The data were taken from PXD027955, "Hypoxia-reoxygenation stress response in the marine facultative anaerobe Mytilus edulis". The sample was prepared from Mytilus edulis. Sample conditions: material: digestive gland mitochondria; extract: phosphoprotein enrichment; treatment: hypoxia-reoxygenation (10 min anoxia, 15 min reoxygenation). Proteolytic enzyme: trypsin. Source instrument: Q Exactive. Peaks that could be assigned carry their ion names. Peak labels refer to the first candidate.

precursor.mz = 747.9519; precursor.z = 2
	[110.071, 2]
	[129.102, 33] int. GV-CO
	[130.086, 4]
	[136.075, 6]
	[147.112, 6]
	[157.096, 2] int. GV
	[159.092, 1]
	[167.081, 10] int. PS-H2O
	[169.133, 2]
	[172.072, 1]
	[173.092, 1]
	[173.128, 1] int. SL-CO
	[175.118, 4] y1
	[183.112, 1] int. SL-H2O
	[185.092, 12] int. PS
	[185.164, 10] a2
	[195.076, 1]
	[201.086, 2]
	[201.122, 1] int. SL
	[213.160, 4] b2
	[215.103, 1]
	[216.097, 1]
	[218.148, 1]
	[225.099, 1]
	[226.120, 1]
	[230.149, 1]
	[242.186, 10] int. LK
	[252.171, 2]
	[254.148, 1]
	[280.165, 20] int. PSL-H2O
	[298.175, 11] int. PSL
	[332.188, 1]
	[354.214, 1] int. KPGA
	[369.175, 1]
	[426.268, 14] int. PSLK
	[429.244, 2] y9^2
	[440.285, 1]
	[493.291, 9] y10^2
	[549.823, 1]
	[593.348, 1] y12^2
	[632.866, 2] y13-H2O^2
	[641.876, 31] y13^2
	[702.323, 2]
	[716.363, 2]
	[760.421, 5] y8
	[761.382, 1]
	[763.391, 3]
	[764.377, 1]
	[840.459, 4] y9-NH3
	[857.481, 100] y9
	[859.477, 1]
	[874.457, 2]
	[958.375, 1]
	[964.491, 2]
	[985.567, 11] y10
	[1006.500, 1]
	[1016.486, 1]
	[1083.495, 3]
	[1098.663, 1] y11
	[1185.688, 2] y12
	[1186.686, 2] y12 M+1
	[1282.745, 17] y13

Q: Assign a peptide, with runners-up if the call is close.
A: IVPSLKPGAGVVTTR
Est. probability: 0.99

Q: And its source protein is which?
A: Butanoate coenzyme A-transferase,4-hydroxybutyrate coenzyme A transferase (MEDL_43266, A0A8S3TKU3), residues 185 to 199; number of other genes with the same peptide: 1.

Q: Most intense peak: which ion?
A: That peak, m/z 857.481, is y9: the last 9 residues (PGAGVVTTR), charge 1+.

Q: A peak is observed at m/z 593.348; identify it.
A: What appears at m/z 593.348 is y12^2, namely the last 12 residues (SLKPGAGVVTTR), charge 2+.

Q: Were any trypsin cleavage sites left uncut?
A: None present.